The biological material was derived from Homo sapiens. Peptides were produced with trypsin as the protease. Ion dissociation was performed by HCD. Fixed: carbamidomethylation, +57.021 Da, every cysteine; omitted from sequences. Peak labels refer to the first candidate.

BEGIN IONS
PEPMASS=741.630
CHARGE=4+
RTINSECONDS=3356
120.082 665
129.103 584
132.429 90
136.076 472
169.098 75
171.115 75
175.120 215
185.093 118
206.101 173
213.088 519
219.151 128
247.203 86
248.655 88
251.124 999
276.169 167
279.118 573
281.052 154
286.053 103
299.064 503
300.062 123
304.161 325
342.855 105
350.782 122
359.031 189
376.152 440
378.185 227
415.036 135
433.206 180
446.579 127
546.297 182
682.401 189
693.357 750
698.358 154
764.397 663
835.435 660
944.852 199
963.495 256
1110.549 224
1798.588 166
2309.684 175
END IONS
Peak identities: imm. F at 120.082; y1 at 175.120; a2 at 251.124; internal-FK at 276.169; b2 at 279.118; y2 at 304.161; b3 at 378.185; y3 at 433.206; y4 at 546.297; y5 at 693.357; y6 at 764.397; y7 at 835.435; y8 at 963.495; y9 at 1110.549
Best hit: MFVFKITTTKQQDHFFQAAFLEER isolated at M+1 (confidence 50%); alternatively MFVFKITTTKQQ(deam)DHFFQAAFLEER (confidence 20%); alternatively MFVFKITTTKQ(deam)QDHFFQAAFLEER (confidence 15%)
Protein: Pleckstrin (PLEK, P08567); Position in protein: 66-89; Taxon: Homo sapiens; Neutral mass: 2962.491 Da (M+1 peak)